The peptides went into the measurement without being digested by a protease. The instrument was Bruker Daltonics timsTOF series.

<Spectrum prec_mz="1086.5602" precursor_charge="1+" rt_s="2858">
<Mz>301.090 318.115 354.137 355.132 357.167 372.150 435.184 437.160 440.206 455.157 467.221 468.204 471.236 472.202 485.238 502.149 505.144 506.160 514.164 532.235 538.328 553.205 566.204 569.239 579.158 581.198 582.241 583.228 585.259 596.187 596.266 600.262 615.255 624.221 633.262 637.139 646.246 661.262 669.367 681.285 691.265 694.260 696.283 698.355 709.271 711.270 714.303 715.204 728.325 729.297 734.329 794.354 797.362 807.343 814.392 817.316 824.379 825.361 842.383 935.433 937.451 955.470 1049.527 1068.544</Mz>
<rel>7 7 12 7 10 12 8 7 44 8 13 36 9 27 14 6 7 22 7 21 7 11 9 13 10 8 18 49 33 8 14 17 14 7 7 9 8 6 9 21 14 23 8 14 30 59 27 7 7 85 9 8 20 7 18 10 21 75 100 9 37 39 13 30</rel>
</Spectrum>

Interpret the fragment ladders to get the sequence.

Charge 1+ and m/z 1086.5602 put the neutral mass of the precursor at 1085.553 Da.

b-ion ladder, read starting at the N-terminus, from a single proton (1.007):
b? 372.150: +371.143 = a gap (residues unknown)
b? 485.238: +113.088 = L/I
b? 600.262: +115.024 = D
b? 729.297: +129.035 = E
b? 842.383: +113.086 = L/I
b? 955.470: +113.087 = L/I
Mass difference, last b ion to MH+ minus H2O: 113.08 = L/I

These steps get as far as [371.143 Da]LDELLL, leaving the gaps open. Any L could be I.

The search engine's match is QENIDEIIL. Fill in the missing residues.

- QEN: calculated 371.144, observed 371.143
Whole peptide: calculated 1085.560 Da, measured 1085.553.

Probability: 99%
Marked peaks: 372.150 b3; 485.238 b4; 600.262 b5; 729.297 b6; 842.383 b7; 955.470 b8; 467.221 b4-H2O; 468.204 b4-NH3; 582.241 b5-H2O; 583.228 b5-NH3; 824.379 b7-H2O; 825.361 b7-NH3; 937.451 b8-H2O; 814.392 a7; 1068.544 precursor-H2O; 471.236 internal-IDEI; 472.202 internal-ENID